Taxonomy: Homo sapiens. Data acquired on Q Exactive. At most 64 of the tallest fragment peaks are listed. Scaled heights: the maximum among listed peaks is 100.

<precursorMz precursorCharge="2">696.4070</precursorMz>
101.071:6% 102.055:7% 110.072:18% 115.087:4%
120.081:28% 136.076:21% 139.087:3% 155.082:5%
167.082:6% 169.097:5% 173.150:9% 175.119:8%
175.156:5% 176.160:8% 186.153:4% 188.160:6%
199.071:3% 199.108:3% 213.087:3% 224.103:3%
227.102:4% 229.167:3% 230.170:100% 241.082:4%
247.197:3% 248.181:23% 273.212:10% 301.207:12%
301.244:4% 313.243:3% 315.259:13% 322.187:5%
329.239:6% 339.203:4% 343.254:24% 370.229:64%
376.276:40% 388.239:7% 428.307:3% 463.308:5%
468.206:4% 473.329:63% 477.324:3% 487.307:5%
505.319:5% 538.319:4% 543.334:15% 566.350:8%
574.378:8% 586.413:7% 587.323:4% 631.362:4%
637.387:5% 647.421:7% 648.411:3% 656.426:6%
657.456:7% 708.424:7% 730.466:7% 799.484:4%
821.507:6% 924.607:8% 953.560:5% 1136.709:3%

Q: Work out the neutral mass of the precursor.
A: Neutral mass: 1390.799 Da; formula: (m/z − 1.00728) × 2.

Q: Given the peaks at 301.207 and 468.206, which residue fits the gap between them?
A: It works out to 166.999, which fits serine (S) with phosphorylation (residue mass 166.998).

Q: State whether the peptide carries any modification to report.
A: Yes. The peptide carries the following: a TMT 6/10/11-plex tag on the N-terminus, phosphorylation on S2 and a TMT 6/10/11-plex tag on K9.

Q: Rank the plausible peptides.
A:
- (+229.16)-AS(+79.97)PAVALPK(+229.16), probability 0.99

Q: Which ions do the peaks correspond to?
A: cleaved tag 230.170, a1 273.212, b1 301.207, internal-PAVA 339.203, b2-H3PO4 370.229, y1 376.276, b2 468.206, y2 473.329, b4-H3PO4 538.319, y3 586.413, b5-H3PO4 637.387, p-H3PO4^2 647.421, y4 657.456, b6-H3PO4 708.424, b7-H3PO4 821.507, y7 924.607

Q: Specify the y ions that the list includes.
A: y1, y2, y3, y4 and y7.

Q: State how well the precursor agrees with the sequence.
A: That is an error of +0.3 ppm, since the calculated m/z is 696.4068.

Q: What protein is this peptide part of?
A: Shugoshin 1 (SGO1, Q5FBB7), residues 467 to 475.

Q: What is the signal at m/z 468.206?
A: The ion observed at m/z 468.206 is b2. It represents the first 2 residues (AS), charge 1+.